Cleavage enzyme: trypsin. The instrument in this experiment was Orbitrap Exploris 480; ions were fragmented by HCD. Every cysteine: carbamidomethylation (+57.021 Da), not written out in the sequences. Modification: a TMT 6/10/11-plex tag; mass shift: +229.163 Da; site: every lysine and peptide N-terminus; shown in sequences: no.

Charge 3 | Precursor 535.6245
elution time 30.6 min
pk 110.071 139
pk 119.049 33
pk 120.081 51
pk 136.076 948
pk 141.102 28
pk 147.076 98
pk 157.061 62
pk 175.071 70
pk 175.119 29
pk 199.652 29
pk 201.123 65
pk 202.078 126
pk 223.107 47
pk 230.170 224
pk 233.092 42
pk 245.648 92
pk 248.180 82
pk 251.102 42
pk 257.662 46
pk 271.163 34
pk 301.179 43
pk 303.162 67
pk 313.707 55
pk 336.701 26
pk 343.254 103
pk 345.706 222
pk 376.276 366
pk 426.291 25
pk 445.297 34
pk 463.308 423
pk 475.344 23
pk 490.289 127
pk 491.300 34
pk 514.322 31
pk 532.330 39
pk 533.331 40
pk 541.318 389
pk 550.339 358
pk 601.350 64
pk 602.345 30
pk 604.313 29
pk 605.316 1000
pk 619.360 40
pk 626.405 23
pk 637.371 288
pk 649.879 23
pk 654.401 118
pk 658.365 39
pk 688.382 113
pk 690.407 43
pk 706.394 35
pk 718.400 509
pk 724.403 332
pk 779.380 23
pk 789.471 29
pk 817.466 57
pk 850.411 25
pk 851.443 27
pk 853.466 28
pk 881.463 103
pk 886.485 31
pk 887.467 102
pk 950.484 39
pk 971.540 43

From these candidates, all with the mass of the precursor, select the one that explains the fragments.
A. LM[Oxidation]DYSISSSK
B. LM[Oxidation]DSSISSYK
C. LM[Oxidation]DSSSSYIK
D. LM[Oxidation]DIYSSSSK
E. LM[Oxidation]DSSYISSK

Best fit: D
How many b and y ions match? 7 for A, 5 for B, 5 for C, 11 for D and 7 for E.

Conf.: near certain, 99%
Matched peaks: 136.076 Imm-Y, 147.076 int(SS-28), 157.061 int(SS-18), 175.071 int(SS), 223.107 int(YS-28), 230.170 cleaved tag, 233.092 int(YS-18), 251.102 int(YS), 343.254 b1, 376.276 y1, 426.291 b2-64, 445.297 y2-18, 463.308 y2, 490.289 b2, 532.330 y3-18, 541.318 b3-64, 550.339 y3, 605.316 b3, 619.360 y4-18, 637.371 y4, 654.401 b4-64, 690.407 a4, 706.394 y5-18, 718.400 b4, 724.403 y5, 817.466 b5-64, 853.466 a5, 881.463 b5, 887.467 y6, 950.484 b6-18